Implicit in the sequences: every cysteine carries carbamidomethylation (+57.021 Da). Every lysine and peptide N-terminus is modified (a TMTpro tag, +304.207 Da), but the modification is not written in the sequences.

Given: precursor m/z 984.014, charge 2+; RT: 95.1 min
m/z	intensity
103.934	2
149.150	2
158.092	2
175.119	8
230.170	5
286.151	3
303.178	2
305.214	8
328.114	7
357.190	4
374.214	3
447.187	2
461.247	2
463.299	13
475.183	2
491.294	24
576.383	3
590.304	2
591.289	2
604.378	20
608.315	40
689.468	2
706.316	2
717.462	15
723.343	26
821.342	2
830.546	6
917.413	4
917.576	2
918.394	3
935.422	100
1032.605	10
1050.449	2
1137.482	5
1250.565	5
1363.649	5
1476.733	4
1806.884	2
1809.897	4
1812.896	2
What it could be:
- WLLLSDPDDFSAGAR [confident]
Calculated mass: 1966.0121 Da
Backbone bonds with an ion: 12 of 14
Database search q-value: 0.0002
Protein: Dysferlin (Dysf, Q9ESD7)
Position in protein: 322-336
Taxon: Mus musculus
Observed mass: 1966.013 Da
Peak annotations: 158.09 is y1-17 | 175.12 is y1 | 286.15 is y3-17 | 303.18 is y3 | 305.21 is cleaved tag | 328.11 is internal DPD | 357.19 is y4-17 | 374.21 is y4 | 461.25 is y5 | 463.30 is a1 | 475.18 is internal PDDF | 491.29 is b1 | 576.38 is a2 | 590.30 is y6-18 | 591.29 is y6-17 | 604.38 is b2 | 608.32 is y6 | 689.47 is a3 | 706.32 is y7-17 | 717.46 is b3 | 723.34 is y7 | 821.34 is y8-17 | 830.55 is b4 | 917.41 is y9-18 | 917.58 is b5 | 918.39 is y9-17 | 935.42 is y9 | 1032.61 is b6 | 1050.45 is y10 | 1137.48 is y11 | 1250.57 is y12 | 1363.65 is y13 | 1476.73 is y14

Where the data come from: Sample species: Mus musculus. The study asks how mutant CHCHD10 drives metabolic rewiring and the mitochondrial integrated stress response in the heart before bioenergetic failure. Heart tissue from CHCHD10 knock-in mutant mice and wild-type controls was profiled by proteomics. Conditions of this sample: material: heart. Proteins were proteolysed with trypsin. Tandem mass spectra were obtained on Orbitrap Fusion Lumos by means of HCD fragmentation.